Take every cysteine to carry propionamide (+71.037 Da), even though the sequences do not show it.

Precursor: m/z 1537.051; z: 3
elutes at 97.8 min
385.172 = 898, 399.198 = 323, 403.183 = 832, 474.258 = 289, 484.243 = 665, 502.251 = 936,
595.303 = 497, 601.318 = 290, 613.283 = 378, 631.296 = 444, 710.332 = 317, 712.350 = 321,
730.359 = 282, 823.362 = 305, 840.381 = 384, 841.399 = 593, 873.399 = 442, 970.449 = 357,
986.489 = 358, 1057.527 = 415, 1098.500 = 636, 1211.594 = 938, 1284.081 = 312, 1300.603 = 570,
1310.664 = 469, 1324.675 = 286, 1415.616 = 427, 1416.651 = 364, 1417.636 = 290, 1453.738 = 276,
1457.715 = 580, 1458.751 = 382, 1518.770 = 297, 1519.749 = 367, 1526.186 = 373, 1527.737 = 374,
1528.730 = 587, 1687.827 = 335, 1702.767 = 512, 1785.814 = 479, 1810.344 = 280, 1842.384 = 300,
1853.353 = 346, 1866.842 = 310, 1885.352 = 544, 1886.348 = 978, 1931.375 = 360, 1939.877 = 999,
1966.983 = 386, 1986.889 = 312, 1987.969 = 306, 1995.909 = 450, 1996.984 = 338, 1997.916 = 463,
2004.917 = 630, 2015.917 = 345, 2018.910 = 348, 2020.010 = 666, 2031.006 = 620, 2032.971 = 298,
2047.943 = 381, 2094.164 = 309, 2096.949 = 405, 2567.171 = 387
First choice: ANQDSGPGLSLEEFIAFEHPEEVDYM[Oxidation]TEFVIQEALEEHDK
Confidence: 90%
Modifications: oxidation on M26
Monoisotopic mass: 4608.0803 Da
Intensity explained: 28%
Bonds covered: 13 of 39
Species: Homo sapiens
Precursor neutral mass: 4608.131 Da
Peak identities: {"399.198": "y3", "841.399": "y7", "970.449": "y8", "1098.500": "y9", "1211.594": "y10", "1310.664": "y11", "1457.715": "y12", "1687.827": "y14", "1997.916": "y16", "2567.171": "y21", "1284.081": "y21++", "1526.186": "y25++", "1885.352": "y31++", "2018.910": "y34++", "840.381": "b9", "1853.353": "y31-CH4SO++", "823.362": "b9-NH3", "2096.949": "b37-H2O++"}

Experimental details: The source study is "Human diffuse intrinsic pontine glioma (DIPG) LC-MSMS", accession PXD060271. The sample derives from Homo sapiens. Whole cell lysates pulled down with anti-Flag affinity gel; eluates run on SDS-PAGE, Coomassie-stained, all bands excised and in-gel digested; LC-MS/MS on Q Exactive HF; proteins searched against human UniProt at 1% FDR. Digestion: trypsin. How were the spectra acquired? On Q Exactive HF, using HCD.